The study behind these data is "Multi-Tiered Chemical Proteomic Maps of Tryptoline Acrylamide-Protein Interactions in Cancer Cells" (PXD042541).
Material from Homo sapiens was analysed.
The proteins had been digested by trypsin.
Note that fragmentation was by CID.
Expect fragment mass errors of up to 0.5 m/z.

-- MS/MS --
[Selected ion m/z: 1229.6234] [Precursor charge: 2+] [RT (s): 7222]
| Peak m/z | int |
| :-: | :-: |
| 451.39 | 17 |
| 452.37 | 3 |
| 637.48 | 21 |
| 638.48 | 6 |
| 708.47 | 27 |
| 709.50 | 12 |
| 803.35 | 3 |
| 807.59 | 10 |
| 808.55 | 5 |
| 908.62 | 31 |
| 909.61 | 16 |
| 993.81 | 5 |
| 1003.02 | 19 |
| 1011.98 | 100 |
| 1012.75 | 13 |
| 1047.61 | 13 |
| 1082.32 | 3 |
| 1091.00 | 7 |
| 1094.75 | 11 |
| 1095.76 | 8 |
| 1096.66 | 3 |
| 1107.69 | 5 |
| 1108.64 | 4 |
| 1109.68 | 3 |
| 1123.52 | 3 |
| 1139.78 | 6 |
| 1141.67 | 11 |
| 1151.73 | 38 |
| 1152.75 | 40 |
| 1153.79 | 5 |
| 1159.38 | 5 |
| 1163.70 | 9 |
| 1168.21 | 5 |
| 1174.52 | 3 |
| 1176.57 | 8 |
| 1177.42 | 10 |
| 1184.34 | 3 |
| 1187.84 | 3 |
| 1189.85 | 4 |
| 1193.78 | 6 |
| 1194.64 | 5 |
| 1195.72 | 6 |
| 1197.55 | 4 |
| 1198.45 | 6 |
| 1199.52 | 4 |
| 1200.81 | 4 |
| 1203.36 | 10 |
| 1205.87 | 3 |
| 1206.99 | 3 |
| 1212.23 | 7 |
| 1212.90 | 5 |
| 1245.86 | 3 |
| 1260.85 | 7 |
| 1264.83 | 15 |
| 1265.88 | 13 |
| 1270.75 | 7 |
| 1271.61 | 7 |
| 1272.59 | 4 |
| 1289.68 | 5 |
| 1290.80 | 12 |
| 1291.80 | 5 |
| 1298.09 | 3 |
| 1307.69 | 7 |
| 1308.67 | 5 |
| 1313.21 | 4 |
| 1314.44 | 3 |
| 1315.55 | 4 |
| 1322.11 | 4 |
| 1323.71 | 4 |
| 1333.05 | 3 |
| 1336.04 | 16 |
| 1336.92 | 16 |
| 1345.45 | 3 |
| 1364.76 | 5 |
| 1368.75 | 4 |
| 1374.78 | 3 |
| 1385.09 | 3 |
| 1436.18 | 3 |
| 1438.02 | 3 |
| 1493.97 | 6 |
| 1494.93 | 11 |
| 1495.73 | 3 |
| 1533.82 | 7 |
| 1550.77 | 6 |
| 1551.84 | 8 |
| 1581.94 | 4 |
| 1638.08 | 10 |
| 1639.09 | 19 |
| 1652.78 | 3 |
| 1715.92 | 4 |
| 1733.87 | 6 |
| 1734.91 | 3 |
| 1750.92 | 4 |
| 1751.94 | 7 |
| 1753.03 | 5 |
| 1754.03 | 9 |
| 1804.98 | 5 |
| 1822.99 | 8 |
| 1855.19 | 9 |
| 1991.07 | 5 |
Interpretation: YDSAPATDGSGTALGWTVAWK[TMTpro], 0.99
Mods: a TMTpro tag on K21
Formula: C105[13C]7H165N25[15N]2O35
Cleavages seen: 12 of 20
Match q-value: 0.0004
Protein: Streptavidin (P22629)
Position in protein: 84-104
Taxon: Streptomyces avidinii
Measured neutral mass: 2457.232 Da
Order not fixed by the main ion series: Y1-A4, P5-D8, G9-S10, G11-T12
Fragment annotation:
  451.39 y1
  637.48 y2
  708.47 y3
  807.59 y4
  908.62 y5
  1094.75 y6
  1151.73 y7
  1264.83 y8
  1336.04 y9
  1493.97 y11
  1638.08 y13
  1011.98 y17++
  1123.52 b12
  1307.69 b14
  1364.76 b15
  1550.77 b16
  1750.92 b18
  803.35 b8-H2O
  1176.57 b13-H2O
  1289.68 b14-H2O
  452.37 y1 13C
  638.48 y2 13C
  709.50 y3 13C
  808.55 y4 13C
  909.61 y5 13C
  1095.76 y6 13C
  1265.88 y8 13C
  1308.67 b14 13C
  1336.92 y9 13C
  1551.84 b16 13C